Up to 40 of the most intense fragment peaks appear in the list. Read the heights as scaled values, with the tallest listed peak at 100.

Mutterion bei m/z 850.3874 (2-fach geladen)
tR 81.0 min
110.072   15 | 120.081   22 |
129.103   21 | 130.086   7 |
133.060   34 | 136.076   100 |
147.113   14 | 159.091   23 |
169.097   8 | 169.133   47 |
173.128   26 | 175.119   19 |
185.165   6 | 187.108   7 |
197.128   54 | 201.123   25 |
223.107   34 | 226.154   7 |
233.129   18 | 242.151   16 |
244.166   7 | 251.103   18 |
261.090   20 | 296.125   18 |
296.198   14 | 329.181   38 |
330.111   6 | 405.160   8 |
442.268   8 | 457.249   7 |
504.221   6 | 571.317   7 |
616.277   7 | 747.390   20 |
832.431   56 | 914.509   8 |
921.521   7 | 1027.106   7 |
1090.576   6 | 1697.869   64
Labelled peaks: 133.060 is y1+; 136.076 is Imm-Y; 173.128 is a2+; 201.123 is b2+; 242.151 is internal-AGL; 296.125 is y2+; 329.181 is b3+; 442.268 is b4+
Proposed peptide: SLQIMNEAGLMESYN (probable, 90%)
Modified residues: none; Calculated mass: 1698.7593 Da; Precursor error: +0.6 ppm; Intensity explained: 32%; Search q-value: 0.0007; Taxon: Apis mellifera; Stretches of unproven order: S1-L2, M5-S13

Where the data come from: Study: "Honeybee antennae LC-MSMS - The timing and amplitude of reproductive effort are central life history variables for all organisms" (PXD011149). This sample is of Apis mellifera origin. The study asks why honey bees selected for royal jelly production raise far more queens, focusing on sensory differences in nurse bees. Antennal proteomes of nurse bees from unselected Italian bees and royal jelly bees (3 colonies each) were compared by label-free quantification. Cleaved with trypsin. Acquired on Q Exactive.